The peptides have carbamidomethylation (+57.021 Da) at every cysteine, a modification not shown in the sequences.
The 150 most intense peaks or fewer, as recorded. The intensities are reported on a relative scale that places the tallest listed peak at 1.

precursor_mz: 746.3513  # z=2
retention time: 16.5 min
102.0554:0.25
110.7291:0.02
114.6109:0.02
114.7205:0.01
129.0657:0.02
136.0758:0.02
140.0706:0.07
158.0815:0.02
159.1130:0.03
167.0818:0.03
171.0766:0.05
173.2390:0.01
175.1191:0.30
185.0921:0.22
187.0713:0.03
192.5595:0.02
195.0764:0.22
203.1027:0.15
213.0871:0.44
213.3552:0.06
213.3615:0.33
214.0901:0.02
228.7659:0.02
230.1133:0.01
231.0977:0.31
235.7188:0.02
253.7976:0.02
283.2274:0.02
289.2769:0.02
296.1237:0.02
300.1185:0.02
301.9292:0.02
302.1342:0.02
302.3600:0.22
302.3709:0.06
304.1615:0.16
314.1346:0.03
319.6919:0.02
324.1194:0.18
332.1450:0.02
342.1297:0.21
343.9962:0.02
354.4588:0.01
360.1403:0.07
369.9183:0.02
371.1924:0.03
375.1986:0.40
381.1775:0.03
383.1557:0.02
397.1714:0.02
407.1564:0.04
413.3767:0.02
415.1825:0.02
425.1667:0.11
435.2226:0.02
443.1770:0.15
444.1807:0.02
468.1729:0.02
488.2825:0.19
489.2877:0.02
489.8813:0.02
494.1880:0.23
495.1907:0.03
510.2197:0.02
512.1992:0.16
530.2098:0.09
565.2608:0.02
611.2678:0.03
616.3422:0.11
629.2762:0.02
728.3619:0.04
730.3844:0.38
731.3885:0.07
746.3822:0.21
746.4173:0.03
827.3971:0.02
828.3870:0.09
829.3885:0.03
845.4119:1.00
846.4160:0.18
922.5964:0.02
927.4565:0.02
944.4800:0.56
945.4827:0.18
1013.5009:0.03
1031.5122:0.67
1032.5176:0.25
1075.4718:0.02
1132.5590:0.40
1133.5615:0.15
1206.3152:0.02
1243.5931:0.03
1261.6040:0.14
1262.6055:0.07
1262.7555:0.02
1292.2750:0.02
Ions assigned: 102.0554 is a1 | 175.1191 is y1 | 203.1027 is a2 | 213.0871 is b2-H2O | 214.0901 is b2-H2O isotope | 231.0977 is b2 | 302.1342 is SVD internal | 304.1615 is y2 | 332.1450 is a3 | 342.1297 is b3-H2O | 360.1403 is b3 | 375.1986 is y3 | 443.1770 is b4-H2O | 444.1807 is b4-H2O isotope | 488.2825 is y4 | 489.2877 is y4 isotope | 530.2098 is b5-H2O | 616.3422 is y5 | 629.2762 is b6-H2O | 730.3844 is y6 | 731.3885 is y6 isotope | 827.3971 is y7-H2O | 828.3870 is y7-NH3 | 829.3885 is y7-NH3 isotope | 845.4119 is y7 | 846.4160 is y7 isotope | 927.4565 is y8-NH3 | 944.4800 is y8 | 945.4827 is y8 isotope | 1013.5009 is y9-H2O | 1031.5122 is y9 | 1032.5176 is y9 isotope | 1132.5590 is y10 | 1133.5615 is y10 isotope | 1243.5931 is y11-H2O | 1261.6040 is y11 | 1262.6055 is y11 isotope
Candidate peptides:
- ETETSVDNQLAER, probability 0.99
PTMs: none; Calculated mass: 1490.6849 Da; Error: +2.1 ppm; Bond coverage: 11 of 12; Neutral mass: 1490.688 Da; Order taken from the database: E1-T2

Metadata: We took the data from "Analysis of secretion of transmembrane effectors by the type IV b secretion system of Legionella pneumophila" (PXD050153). The sample was sourced from Legionella pneumophila. Digested with trypsin. Measured on Q Exactive (HCD).